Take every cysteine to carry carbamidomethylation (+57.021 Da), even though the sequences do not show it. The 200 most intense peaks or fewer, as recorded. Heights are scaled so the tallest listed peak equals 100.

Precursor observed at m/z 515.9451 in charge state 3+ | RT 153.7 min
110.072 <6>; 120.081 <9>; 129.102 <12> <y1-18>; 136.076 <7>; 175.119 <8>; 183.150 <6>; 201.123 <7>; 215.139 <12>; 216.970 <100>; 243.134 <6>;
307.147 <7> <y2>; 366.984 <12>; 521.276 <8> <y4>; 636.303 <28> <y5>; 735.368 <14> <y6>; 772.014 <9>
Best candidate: VPTIDVSVVDLTCK (0.90)
PTMs: only the fixed ones; Elemental formula: C67H116N16O23S; Precursor mass error: +1.0 ppm; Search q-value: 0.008; Precursor neutral mass: 1544.813 Da; Order not shown by the fragments: V1-V8, L11-T12, C13-K14

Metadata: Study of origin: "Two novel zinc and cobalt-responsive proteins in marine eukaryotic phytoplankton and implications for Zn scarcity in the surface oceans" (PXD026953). The protease used was trypsin. Acquired on Q Exactive.